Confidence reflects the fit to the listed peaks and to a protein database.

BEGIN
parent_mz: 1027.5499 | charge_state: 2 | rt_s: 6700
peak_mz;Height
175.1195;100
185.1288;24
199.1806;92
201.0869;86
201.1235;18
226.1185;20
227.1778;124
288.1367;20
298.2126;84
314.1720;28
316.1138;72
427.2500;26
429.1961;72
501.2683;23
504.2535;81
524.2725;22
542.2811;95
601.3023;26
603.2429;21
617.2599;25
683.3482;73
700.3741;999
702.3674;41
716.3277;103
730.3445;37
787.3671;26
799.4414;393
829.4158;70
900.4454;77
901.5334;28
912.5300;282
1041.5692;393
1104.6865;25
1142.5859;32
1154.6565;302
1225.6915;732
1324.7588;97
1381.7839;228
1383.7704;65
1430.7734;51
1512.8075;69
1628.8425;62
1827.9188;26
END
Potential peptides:
- LLAEDMGVALEIVPVSGANR, 0.99
PTMs: none
Explained intensity: 90%
Backbone bonds with an ion: 14 of 19
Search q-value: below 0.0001
Source protein: Amino acid ABC transporter substrate-binding protein, PAAT family (Pden_4667, A1BB34)
Position in protein: 69-88
Protein's organism: Paracoccus denitrificans
Neutral mass: 2053.085 Da
Explained peaks: y1+ (175.1195), y5+ (504.2535), y7+ (700.3741), y8+ (799.4414), y9+ (912.5300), y10+ (1041.5692), y11+ (1154.6565), y12+ (1225.6915), y13+ (1324.7588), y14+ (1381.7839), y15+ (1512.8075), y18+ (1827.9188), b2+ (227.1778), b3+ (298.2126), b4+ (427.2500), b5+ (542.2811), b7+ (730.3445), b8+ (829.4158), b9+ (900.4454), b11+ (1142.5859), y7-NH3+ (683.3482), b5-H2O+ (524.2725), a2+ (199.1806), int. LA (185.1288), int. AE (201.0869), int. MGV (288.1367), int. LAE (314.1720), int. AED (316.1138), int. LAED (429.1961)

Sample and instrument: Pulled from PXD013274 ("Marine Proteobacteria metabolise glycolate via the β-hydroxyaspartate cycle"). Sample species: Paracoccus denitrificans PD1222. Recorded for this sample: strain: PD1222; material: cells; time: mid-exponential phase; extract: SDS lysate, tryptic peptides (SP3). The proteins were cleaved with trypsin. MS instrument: Q Exactive.